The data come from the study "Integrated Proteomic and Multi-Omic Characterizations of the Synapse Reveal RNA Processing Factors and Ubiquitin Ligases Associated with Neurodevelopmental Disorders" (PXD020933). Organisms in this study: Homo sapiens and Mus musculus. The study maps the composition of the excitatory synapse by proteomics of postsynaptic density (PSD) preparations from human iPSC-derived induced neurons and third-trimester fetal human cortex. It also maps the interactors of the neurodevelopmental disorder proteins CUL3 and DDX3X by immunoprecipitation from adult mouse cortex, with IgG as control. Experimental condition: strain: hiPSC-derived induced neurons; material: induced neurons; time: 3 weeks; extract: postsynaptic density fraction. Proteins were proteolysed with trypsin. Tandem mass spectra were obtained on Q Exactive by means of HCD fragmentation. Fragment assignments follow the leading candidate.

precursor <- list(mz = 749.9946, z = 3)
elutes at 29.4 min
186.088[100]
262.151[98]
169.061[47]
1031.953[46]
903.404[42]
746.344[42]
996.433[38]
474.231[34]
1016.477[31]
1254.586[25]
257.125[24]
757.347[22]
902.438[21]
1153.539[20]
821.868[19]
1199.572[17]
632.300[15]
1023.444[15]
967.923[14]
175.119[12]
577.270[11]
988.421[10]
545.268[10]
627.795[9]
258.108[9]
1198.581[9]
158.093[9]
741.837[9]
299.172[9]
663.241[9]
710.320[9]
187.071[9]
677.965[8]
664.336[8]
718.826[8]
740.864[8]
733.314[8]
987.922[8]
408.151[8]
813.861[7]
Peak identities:
175.119 → y1
262.151 → y2
474.231 → y4
545.268 → y5
632.300 → y6
746.344 → y7
902.438 → y9
1016.477 → y10
1153.539 → y11
577.270 → y11++
1254.586 → y12
627.795 → y12++
757.347 → y14++
821.868 → y15++
903.404 → y16++
967.923 → y17++
996.433 → y18++
1031.953 → y19++
186.088 → b2
257.125 → b3
987.922 → y18-NH3++
1023.444 → y19-NH3++
169.061 → b2-NH3
158.093 → a2
187.071 → int GE
258.108 → int AGE
988.421 → y18-NH3++ isotope
Call: GQAGEYEC[Carbamidomethyl]VTHNGVNSAPDSR (prob. 99%)
Calculated monoisotopic mass: 2246.9611 Da | Explained intensity: 87% | Cleavages seen: 16 of 20 | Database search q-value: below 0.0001 | Neutral mass: 2246.962 Da